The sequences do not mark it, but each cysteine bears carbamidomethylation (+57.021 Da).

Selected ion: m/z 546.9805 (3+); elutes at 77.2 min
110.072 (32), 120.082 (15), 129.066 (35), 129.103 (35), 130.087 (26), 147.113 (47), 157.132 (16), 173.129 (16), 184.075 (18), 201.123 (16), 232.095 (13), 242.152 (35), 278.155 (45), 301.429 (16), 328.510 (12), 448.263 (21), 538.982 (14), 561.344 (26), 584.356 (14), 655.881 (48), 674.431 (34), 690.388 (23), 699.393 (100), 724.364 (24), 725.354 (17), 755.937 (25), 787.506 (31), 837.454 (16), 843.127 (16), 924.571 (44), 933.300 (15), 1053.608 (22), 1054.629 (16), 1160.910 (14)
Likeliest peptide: GALSGSLEHLILGLMK (confidence 0.99)
Mods: none | Chemical formula: C73H127N19O21S | Backbone bonds with an ion: 11 of 15 | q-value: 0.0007 | Protein's organism: Danio rerio | Precursor neutral mass: 1637.920 Da
Interpreted peaks:
110.072 32 imm H
120.082 15 ?
129.066 35 b(2)
129.103 35 y(1)-H2O
130.087 26 y(1)-NH3
147.113 47 y(1)
157.132 16 ?
173.129 16 int(LS-CO)
184.075 18 ?
201.123 16 int(LS)
232.095 13 int(SGS)
242.152 35 b(3)
278.155 45 y(2)
301.429 16 ?
328.510 12 ?
448.263 21 y(4)
538.982 14 ?
561.344 26 y(5)
584.356 14 ?
655.881 48 y(12)++
674.431 34 y(6)
690.388 23 y(13)-H2O++
699.393 100 y(13)++
724.364 24 ?
725.354 17 ?
755.937 25 y(14)++
787.506 31 y(7)
837.454 16 ?
843.127 16 ?
924.571 44 y(8)
933.300 15 ?
1053.608 22 y(9)
1054.629 16 ?
1160.910 14 ?

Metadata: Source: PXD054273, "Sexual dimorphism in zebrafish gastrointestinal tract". The biological source of the sample is Danio rerio. Experimental condition: material: gastrointestinal tract. The proteins were cleaved with trypsin. Setup: Q Exactive HF, HCD.